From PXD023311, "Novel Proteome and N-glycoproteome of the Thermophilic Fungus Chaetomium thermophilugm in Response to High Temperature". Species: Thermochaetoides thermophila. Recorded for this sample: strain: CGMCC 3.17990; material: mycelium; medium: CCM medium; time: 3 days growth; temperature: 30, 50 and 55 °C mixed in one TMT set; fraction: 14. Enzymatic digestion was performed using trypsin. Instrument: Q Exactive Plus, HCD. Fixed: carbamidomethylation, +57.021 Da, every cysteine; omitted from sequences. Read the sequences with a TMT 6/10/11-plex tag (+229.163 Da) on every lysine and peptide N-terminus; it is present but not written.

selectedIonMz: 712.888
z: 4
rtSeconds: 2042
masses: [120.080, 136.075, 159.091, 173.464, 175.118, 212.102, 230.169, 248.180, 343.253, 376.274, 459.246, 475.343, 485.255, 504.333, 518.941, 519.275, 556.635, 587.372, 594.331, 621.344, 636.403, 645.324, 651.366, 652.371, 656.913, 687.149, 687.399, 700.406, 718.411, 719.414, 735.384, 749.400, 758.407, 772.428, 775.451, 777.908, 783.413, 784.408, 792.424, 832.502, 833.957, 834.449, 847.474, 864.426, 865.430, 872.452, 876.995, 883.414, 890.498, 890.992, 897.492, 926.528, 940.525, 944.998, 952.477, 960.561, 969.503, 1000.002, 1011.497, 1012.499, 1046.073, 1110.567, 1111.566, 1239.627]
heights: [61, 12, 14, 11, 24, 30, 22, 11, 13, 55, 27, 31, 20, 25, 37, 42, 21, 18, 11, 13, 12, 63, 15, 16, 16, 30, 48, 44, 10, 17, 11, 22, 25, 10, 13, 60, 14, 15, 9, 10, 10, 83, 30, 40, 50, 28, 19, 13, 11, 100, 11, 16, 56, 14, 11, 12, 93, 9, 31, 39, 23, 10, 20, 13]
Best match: IIEDFIAHDRDIIVPNIWFHR 99%
Elemental formula: C131[13C]4H203N34[15N]O33 | Monoisotopic mass: 2847.5387 Da | Backbone bonds with an ion: 13 of 20 | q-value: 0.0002 | Order not fixed by the main ion series: I2-D4, A7-D11, F19-H20
Fragment ions: 120.080 = immonium F, 159.091 = immonium W, 175.118 = y_1, 212.102 = PN internal, 230.169 = intact tag, 343.253 = b_1, 459.246 = y_3, 485.255 = y_7^2+, 518.941 = b_11^3+, 519.275 = b_11^3+ M+1, 556.635 = b_12^3+, 594.331 = b_13^3+, 645.324 = y_4, 700.406 = b_4, 758.407 = y_5, 777.908 = b_11^2+, 834.449 = b_12^2+, 847.474 = b_5, 872.452 = y_6, 890.992 = b_13^2+, 940.525 = b_14^2+, 944.998 = y_15^2+, 952.477 = y_7-NH3, 960.561 = b_6, 969.503 = y_7, 1046.073 = b_16^2+
Likely also present: IDYNEFVQLMM(ox)QK [z=3] - 376.274 = y_1, 504.333 = y_2, 621.344 = b_3, 651.366 = y_3, 735.384 = b_4, 864.426 = b_5, 1011.497 = b_6, 1110.567 = b_7